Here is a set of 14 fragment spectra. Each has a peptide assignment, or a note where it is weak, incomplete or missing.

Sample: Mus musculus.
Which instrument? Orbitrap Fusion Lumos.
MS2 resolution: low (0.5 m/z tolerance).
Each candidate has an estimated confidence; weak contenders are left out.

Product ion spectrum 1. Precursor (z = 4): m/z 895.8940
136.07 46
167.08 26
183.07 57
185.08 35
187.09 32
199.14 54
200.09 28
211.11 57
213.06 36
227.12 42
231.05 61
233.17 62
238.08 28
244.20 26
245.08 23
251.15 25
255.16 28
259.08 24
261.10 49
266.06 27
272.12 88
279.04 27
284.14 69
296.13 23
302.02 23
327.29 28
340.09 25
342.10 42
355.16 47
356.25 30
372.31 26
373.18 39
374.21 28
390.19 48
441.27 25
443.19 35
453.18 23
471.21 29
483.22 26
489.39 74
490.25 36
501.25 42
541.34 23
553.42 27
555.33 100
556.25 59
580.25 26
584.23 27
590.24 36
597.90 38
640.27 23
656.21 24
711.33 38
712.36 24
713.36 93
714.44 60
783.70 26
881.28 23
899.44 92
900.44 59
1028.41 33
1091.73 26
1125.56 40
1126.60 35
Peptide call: none found

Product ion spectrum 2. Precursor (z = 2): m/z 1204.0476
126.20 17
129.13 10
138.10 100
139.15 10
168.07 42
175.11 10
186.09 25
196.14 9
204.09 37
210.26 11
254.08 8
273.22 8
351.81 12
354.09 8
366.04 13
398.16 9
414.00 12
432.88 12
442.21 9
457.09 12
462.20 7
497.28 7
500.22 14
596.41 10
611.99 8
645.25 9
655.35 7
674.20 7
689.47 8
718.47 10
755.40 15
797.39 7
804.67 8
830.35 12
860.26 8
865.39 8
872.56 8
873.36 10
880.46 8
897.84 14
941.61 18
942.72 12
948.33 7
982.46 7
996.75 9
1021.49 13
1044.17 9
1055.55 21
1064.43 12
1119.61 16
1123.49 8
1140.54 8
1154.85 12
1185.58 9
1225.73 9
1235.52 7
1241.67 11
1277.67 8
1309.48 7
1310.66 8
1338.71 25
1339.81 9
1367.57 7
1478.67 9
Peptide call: unidentified

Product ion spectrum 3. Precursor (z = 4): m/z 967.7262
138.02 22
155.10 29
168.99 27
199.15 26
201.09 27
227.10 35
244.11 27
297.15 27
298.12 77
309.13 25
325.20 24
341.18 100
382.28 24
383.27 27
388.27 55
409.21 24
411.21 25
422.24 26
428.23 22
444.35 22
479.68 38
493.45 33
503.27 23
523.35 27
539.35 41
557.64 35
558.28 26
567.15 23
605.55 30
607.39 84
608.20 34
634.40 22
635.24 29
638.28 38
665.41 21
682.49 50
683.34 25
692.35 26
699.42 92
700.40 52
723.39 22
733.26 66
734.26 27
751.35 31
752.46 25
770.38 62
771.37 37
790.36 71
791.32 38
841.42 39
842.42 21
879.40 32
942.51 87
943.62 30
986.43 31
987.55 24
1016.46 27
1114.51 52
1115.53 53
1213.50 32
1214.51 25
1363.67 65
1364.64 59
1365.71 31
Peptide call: unassigned

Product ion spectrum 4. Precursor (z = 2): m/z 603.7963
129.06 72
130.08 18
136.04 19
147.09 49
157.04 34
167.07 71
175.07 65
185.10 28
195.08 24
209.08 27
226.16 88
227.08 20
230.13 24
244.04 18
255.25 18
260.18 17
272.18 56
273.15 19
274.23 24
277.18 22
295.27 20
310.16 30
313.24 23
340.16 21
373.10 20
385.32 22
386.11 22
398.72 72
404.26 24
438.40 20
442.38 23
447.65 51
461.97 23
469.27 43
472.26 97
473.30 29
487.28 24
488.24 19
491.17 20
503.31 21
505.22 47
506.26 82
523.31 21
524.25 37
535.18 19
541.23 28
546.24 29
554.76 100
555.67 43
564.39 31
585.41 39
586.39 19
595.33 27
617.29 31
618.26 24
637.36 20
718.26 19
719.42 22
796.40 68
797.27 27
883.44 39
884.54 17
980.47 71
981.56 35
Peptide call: KPSPSAS[+79.9663]PTVR
Assignment confidence: 90%
Could also be: KPSPS[+79.9663]ASPTVR - 5%
Too few site-determining ions to place the modification firmly.
Annotated peaks (first sequence):
y1-18: 157.04
y1: 175.07
b2-17: 209.08
b2: 226.16
y2: 274.23
b3-18: 295.27
b3: 313.24
y9-98^2: 442.38
y8^2: 447.65
y4: 472.26
y4 iso1: 473.30
y9^2 or y10-98^2: 491.17
y5-98: 541.23
prec-98^2: 554.76
b7-98: 637.36
b7-17: 718.26
y8-98: 796.40
y9-98: 883.44
y9-98 iso1: 884.54
y10-98: 980.47

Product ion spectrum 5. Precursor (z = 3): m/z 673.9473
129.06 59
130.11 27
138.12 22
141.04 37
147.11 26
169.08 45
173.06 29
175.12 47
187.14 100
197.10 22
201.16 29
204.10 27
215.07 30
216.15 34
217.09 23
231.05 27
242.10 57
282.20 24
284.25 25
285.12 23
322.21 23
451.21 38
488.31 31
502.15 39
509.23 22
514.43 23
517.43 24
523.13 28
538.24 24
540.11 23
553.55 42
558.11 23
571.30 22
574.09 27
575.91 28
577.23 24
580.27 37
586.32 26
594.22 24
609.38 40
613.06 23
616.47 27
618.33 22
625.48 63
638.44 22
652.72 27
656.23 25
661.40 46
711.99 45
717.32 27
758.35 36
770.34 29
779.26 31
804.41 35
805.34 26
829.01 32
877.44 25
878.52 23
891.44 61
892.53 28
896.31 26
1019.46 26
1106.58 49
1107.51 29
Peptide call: LSS[+79.9663]TETSQSQSSHEEFR
Assignment confidence: 55%
Could also be: LSST[+79.9663]ETSQSQSSHEEFR - 30%; LS[+79.9663]STETSQSQSSHEEFR - 10%
Too few site-determining ions to place the modification firmly.
Annotated peaks (first sequence):
y1: 175.12
b2: 201.16
y2: 322.21
y3: 451.21
y9^2: 553.55
y4: 580.27
y11^2: 661.40
y12^2: 711.99
y5: 717.32
y6: 804.41
y7: 891.44
y7 iso1: 892.53
y8: 1019.46
y9: 1106.58
y9 iso1: 1107.51

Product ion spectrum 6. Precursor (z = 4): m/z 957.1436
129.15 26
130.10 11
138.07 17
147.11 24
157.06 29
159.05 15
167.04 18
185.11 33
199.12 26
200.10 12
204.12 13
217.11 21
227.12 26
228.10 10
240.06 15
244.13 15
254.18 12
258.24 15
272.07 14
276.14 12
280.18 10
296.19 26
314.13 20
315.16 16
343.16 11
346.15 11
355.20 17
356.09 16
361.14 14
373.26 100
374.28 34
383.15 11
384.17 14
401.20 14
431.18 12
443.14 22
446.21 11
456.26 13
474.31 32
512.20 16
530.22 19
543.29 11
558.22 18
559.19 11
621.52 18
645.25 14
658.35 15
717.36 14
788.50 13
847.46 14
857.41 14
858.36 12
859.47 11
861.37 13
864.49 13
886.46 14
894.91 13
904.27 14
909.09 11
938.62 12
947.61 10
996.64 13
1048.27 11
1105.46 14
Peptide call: unknown

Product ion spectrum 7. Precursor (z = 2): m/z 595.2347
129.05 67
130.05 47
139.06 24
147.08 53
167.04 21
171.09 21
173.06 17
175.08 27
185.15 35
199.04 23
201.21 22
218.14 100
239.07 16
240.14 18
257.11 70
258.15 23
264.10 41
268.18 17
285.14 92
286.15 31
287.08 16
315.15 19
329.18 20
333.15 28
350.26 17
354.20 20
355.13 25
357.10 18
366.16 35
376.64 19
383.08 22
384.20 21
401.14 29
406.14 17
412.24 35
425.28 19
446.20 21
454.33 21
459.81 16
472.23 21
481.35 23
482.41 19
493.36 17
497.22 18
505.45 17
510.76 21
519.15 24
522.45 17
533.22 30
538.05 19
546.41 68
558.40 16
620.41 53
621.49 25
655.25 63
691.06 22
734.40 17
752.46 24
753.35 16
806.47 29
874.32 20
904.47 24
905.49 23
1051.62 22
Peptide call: S[+79.9663]ESDASSLDAK
Assignment confidence: 90%
Could also be: SES[+79.9663]DASSLDAK - 5%
Too few site-determining ions to place the modification firmly.
Annotated peaks (first sequence):
y1-18: 129.05
y1: 147.08
b2-98: 199.04
y2: 218.14
y3-18: 315.15
y3: 333.15
b4-98: 401.14
y4: 446.20
b5-98: 472.23
y5: 533.22
prec-98^2: 546.41
y6: 620.41
y6 iso1: 621.49
y8: 806.47
b9-98: 874.32

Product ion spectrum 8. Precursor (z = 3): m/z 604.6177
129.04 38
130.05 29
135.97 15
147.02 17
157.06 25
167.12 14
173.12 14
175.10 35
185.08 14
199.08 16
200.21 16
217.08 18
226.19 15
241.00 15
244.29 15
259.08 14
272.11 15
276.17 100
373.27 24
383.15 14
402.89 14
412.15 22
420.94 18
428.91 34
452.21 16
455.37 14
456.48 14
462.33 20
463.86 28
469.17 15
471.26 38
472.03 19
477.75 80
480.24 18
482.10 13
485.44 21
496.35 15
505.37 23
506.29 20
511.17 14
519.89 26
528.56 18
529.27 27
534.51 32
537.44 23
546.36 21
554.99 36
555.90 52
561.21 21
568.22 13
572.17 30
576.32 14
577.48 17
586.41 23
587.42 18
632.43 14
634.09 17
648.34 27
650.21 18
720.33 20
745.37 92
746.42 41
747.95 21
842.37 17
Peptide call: RRSESS[+79.9663]GNLPSVADTR
Assignment confidence: 45%
Could also be: RRSES[+79.9663]SGNLPSVADTR - 40%; RRS[+79.9663]ESSGNLPSVADTR - 10%
Too few site-determining ions to place the modification firmly.
Annotated peaks (first sequence):
a1: 129.04
y1-18 or b2^2: 157.06
y1: 175.10
y2-17: 259.08
y2: 276.17
b8-98^2: 428.91
y4: 462.33
b8^2: 477.75
b9-98^2: 485.44
b4: 529.27
b9^2: 534.51
y5: 561.21
prec-98^3: 572.17
b11-98^2: 577.48
y6: 648.34
y7: 745.37
y7 iso1: 746.42

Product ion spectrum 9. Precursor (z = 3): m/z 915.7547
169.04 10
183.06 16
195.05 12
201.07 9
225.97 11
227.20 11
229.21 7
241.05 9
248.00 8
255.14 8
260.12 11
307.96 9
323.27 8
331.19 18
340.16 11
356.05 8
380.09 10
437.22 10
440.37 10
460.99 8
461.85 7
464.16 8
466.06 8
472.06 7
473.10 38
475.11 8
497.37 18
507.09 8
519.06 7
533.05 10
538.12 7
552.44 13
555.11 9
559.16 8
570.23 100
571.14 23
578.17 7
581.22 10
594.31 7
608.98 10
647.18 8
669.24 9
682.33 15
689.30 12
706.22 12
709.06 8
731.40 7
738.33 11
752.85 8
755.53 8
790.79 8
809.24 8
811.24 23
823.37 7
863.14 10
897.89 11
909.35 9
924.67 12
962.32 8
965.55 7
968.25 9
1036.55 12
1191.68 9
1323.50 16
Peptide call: none found

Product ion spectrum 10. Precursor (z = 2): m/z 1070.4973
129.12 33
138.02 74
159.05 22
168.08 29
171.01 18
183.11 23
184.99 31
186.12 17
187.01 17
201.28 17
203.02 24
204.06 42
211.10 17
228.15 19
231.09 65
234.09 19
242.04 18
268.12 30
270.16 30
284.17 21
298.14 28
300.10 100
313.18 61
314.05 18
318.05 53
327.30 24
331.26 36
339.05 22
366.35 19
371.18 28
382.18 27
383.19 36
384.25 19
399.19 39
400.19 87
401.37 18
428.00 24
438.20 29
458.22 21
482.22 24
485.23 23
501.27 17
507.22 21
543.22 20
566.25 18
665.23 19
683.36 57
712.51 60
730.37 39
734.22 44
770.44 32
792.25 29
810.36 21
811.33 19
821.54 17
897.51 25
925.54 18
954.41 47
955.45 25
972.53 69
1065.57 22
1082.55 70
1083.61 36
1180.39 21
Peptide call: none found

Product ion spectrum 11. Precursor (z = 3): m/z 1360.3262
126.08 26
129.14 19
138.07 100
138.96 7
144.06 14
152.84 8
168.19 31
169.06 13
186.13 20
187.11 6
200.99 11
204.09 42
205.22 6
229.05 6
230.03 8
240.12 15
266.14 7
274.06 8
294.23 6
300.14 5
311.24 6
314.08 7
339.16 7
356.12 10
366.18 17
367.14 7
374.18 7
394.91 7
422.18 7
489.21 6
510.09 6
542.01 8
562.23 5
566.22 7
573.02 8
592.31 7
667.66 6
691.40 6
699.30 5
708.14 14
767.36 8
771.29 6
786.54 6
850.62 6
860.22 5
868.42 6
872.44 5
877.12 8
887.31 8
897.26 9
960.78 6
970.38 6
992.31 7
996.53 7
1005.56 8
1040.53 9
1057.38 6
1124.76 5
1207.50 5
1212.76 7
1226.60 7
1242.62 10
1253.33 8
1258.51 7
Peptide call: no peptide assigned

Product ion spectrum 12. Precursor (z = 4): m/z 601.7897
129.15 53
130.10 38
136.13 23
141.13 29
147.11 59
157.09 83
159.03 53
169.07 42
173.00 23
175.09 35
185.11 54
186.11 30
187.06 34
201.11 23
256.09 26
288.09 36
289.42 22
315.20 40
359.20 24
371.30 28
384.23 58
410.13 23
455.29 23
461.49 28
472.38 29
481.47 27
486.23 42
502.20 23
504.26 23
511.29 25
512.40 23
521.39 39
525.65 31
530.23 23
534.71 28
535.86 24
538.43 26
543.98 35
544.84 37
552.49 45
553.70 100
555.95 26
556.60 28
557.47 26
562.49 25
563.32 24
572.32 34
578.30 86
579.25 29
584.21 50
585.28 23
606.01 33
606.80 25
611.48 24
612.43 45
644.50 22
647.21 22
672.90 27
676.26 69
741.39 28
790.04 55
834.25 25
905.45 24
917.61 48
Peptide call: LATGEPASPHDSLGHSGLPPS[+79.9663]PAK selected as M+1
Assignment confidence: 99%
Annotated peaks:
y1-18: 129.15
y1: 147.11
a2: 157.09
b2: 185.11
y2-17: 201.11
y3: 315.20
y4-98: 384.23
b5: 472.38
y6-98: 578.30
y14-98^2: 672.90
y6: 676.26
y15-98^2: 741.39
y19-98^2 or y18^2: 917.61

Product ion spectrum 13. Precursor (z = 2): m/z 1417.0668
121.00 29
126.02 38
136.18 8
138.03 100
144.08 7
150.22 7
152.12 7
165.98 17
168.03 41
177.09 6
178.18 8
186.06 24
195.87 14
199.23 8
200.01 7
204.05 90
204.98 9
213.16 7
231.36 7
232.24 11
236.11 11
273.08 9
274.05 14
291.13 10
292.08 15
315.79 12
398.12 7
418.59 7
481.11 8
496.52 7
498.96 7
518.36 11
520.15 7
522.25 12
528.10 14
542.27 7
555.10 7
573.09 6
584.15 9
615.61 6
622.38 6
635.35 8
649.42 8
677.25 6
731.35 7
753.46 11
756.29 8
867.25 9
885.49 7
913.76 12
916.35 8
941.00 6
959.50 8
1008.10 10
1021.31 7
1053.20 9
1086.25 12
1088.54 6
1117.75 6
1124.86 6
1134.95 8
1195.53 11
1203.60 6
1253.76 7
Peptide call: unassigned

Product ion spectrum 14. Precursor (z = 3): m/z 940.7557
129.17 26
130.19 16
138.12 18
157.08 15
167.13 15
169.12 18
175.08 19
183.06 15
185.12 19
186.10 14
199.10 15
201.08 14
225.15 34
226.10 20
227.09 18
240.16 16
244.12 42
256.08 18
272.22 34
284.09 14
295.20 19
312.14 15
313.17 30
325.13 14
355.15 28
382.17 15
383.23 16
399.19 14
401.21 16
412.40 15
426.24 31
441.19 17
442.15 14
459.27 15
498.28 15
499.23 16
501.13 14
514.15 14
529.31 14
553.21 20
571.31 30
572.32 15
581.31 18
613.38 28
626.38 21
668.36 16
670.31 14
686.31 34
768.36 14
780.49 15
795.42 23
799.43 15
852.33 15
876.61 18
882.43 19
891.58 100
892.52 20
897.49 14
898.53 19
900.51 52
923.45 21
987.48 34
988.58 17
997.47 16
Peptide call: not identified